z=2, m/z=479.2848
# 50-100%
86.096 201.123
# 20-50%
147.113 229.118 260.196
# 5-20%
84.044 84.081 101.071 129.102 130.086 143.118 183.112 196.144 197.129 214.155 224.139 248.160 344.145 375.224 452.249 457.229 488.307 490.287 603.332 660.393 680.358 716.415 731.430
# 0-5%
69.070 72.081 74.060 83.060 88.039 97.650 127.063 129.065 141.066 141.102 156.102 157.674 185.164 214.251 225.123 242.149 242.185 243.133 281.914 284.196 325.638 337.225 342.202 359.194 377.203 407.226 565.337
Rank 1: QLLDLDIK
Confidence in the match: 99%
Alternative assignments: -
Modifications: none
Formula: C43H76N10O14
Calculated mass: 956.5542 Da
Precursor mass error: +0.8 ppm
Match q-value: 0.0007
Protein match: Polyamine aminopropyltransferase (speE, O25503)
Protein positions: 131-138
Explained peaks:
y1 +K 147.113
y2 +I 260.196
y3 +D 375.224
y4 +L 488.307
y5 +D 603.332
y6 +L 716.415
b2 +QL 242.149
y1-H2O 129.102
y1-NH3 130.086
y2-H2O 242.185
b2-H2O 224.139
b2-NH3 225.123
b3-H2O 337.225
b4-H2O 452.249
b5-H2O 565.337
b6-H2O 680.358
a1 101.071
a2 214.155
internal LLD 342.202
internal DLD 344.145
internal LDLD 457.229
immonium Q-NH3 84.044
immonium K-NH3 84.081
immonium L/I 86.096
immonium D 88.039
Probable second peptide in the scan: DLAGILETK [z=2] - b2 229.118, y2 248.160, y3 377.203, y4 490.287, y6 660.393, y7 731.430

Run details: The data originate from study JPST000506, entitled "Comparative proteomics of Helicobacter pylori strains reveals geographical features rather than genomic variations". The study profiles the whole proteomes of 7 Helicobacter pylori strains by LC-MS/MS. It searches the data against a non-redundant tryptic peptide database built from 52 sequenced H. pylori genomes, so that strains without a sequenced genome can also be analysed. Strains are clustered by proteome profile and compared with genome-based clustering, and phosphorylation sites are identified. The sample: organism: Helicobacter pylori. Protein cleavage by trypsin.